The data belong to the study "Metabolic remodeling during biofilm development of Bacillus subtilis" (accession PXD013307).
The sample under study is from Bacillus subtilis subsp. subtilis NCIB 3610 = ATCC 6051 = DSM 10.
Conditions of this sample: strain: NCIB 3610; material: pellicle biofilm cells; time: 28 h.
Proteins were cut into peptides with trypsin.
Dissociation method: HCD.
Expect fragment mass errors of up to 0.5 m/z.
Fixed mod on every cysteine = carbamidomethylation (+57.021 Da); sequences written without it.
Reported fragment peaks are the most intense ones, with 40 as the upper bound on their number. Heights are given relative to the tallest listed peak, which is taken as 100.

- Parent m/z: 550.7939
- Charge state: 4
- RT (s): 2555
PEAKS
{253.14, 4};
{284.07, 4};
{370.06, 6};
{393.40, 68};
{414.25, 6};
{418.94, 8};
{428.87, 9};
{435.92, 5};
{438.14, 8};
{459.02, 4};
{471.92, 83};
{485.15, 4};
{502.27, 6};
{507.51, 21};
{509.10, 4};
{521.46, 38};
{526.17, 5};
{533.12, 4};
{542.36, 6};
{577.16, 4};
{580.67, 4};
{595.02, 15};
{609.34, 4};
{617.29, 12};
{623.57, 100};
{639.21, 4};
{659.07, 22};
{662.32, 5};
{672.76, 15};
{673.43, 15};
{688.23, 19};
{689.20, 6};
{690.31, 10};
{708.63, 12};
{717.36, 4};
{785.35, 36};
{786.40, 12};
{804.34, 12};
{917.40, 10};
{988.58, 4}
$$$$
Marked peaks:
  502.27 y4
  617.29 y5
  688.23 y6
  785.35 y7
  393.40 y7++
  428.87 y8++
  577.16 b5
  690.31 b6
  414.25 b7++
  471.92 b8++
  521.46 b9++
  595.02 b10++
  623.57 b11++
  672.76 b12++
  708.63 b13++
  485.15 y4-NH3
  662.32 a6
  689.20 y6 M+1
  786.40 y7 M+1
Candidates:
#1 SRYGLIHDVFGVAPADQNIK [0.99]
PTMs: none
Chemical formula: C99H154N28O29
Theoretical neutral mass: 2199.1437 Da
Protein match: Petrobactin-binding protein YclQ (yclQ, P94421)
Protein positions: 211-230
Observed mass: 2199.146 Da
Order not fixed by the main ion series: S1-L5, Q17-K20